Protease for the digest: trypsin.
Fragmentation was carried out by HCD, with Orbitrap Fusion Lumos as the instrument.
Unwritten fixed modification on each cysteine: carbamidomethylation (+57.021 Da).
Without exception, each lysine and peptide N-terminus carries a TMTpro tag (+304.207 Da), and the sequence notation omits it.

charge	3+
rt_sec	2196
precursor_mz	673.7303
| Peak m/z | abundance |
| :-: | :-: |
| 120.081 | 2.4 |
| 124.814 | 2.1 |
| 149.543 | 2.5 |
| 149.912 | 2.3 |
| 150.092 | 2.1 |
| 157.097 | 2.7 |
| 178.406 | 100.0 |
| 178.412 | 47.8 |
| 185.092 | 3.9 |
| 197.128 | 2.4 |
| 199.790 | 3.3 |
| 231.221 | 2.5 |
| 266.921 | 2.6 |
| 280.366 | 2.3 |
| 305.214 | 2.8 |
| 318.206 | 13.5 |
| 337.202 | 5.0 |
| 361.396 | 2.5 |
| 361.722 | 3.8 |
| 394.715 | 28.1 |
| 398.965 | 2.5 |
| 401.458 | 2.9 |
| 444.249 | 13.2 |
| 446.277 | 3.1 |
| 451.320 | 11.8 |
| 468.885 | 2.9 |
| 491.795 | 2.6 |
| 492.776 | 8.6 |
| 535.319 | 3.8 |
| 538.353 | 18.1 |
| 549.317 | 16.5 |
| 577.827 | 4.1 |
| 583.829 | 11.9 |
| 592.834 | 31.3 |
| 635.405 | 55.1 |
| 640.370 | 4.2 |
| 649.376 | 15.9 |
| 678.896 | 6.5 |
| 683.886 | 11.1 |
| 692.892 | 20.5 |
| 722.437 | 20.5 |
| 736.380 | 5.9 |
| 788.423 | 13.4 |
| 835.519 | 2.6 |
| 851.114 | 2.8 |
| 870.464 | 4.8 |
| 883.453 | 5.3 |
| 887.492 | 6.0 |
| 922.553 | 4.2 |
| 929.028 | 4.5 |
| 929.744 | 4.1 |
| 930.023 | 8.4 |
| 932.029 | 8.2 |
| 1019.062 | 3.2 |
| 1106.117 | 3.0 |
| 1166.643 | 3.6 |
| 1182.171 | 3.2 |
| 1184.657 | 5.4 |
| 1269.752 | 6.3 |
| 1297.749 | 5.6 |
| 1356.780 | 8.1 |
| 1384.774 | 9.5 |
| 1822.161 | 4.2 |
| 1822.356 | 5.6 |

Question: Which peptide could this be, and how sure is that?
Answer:
* RPDDVPLSLSPSK 99%

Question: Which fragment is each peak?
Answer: 635.41 y3, 592.83 b8^2, 394.72 b4^2, 722.44 y4, 692.89 b10^2, 538.35 y2, 549.32 b7^2, 649.38 b9^2, 318.21 y3^2, 788.42 b4, 444.25 b5^2, 583.83 b8-H2O^2, 451.32 y1, 683.89 b10-H2O^2, 1384.77 b10, 492.78 b6^2, 1356.78 a10, 1269.75 a9, 887.49 b5, 1297.75 b9, 1184.66 b8, 337.20 b3^2, 870.46 b5-NH3, 922.55 y6, 640.37 b9-H2O^2, 185.09 int(SP), 361.72 y4^2, 1166.64 b8-H2O, 305.21 whole tag, 157.10 int(SP-CO), 835.52 y5, 197.13 int(VP)

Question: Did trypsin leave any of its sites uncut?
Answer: Missed cleavages: none.

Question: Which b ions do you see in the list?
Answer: b3, b4, b5, b6, b7, b8, b9 and b10.